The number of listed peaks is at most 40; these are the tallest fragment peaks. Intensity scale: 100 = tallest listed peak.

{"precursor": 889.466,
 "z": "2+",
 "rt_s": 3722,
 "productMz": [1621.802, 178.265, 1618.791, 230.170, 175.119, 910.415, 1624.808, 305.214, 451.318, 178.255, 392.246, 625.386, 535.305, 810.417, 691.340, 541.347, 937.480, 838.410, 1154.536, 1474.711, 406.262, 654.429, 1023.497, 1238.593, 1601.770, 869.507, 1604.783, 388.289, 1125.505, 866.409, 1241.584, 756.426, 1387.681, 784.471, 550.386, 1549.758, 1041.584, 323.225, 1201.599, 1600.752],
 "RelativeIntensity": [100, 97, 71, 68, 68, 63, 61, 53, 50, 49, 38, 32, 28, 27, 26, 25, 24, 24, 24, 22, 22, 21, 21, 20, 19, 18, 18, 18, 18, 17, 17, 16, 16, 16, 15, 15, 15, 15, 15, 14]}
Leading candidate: [TMTpro]-SWC[Carbamidomethyl]QEELPVAVR [0.90]
Modified residues: a TMTpro tag on the N-terminus and carbamidomethylation on C3 | Molecular formula: C72[13C]7H125N19[15N]2O23S | Intensity explained: 17% | Bonds covered: 5 of 11 | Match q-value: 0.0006 | Protein match: Stalled ribosome sensor GCN1 (Gcn1, E9PVA8) | Protein's organism: Mus musculus | Residues whose order the peaks leave open: W2-Q4, P8-V11
Assignments:
175.12,y_1
305.21,whole tag
392.25,b_1
541.35,y_5
654.43,y_6
866.41,b_4

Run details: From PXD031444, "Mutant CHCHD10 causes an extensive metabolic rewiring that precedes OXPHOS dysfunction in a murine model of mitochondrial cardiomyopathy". Source species: Mus musculus. Experimental condition: material: heart. Cleaved with trypsin. The peptide ions were fragmented by HCD; the mass spectrometer was Orbitrap Fusion Lumos.